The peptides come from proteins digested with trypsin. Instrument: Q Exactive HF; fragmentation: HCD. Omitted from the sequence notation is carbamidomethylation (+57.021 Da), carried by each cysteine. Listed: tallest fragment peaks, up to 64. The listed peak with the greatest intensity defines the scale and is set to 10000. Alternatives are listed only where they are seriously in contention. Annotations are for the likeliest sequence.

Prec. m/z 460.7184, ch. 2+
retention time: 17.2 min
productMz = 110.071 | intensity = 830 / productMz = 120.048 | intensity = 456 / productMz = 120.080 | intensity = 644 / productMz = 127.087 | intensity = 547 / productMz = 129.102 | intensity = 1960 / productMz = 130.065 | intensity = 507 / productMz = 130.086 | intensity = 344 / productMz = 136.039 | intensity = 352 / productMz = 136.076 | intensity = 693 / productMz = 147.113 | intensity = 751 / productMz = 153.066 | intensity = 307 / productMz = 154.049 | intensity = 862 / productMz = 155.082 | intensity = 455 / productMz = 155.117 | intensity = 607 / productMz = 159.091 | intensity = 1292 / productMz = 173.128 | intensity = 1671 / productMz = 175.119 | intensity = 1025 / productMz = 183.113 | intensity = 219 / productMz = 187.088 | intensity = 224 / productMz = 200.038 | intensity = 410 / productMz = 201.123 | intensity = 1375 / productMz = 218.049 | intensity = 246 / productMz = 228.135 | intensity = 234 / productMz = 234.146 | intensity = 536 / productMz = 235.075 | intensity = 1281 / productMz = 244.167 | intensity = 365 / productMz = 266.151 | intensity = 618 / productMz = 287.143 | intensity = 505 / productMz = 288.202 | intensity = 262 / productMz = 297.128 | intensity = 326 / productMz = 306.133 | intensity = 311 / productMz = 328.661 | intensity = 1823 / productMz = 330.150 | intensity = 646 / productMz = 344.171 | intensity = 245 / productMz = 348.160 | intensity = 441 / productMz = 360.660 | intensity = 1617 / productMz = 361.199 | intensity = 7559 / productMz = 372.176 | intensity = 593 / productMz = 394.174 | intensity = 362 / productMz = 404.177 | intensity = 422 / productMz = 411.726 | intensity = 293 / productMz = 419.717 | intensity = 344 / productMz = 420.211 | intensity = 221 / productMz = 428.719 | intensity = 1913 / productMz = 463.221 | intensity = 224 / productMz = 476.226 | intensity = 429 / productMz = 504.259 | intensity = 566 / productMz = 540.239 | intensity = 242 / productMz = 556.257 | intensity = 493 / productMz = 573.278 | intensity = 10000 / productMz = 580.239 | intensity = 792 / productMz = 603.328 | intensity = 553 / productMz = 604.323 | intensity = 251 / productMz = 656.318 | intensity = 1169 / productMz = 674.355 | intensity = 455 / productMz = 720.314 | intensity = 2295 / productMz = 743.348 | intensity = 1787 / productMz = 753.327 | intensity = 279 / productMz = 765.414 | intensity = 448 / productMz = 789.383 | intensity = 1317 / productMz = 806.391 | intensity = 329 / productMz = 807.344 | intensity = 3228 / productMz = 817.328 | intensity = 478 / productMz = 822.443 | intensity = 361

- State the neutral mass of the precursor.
  919.422 Da, found by subtracting 1.00728 from the m/z and multiplying the difference by 2.

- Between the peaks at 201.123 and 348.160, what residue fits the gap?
  The match is methionine (M) with oxidation: gap 147.037, residue mass 147.035.

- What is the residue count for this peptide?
  The peptide has 7 residues.

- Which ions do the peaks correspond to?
  immonium W at 159.091, a2 at 173.128, y1 at 175.119, b2-H2O at 183.113, b2 at 201.123, int SM(+15.99) at 235.075, y4(2+) at 287.143, y5-CH4SO(2+) at 328.661, b3-H2O at 330.150, y2-NH3 at 344.171, b3 at 348.160, y5(2+) at 360.660, y2 at 361.199, y6-CH4SO(2+) at 372.176, y6(2+) at 404.177, precursor-CH4SO(2+) at 428.719, y3 at 476.226, y4-NH3 at 556.257, y4 at 573.278, y5-CH4SO at 656.318, y5 at 720.314, y6-CH4SO at 743.348, y6 at 807.344

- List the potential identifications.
  - LSM(+15.99)PDWR, probability 99%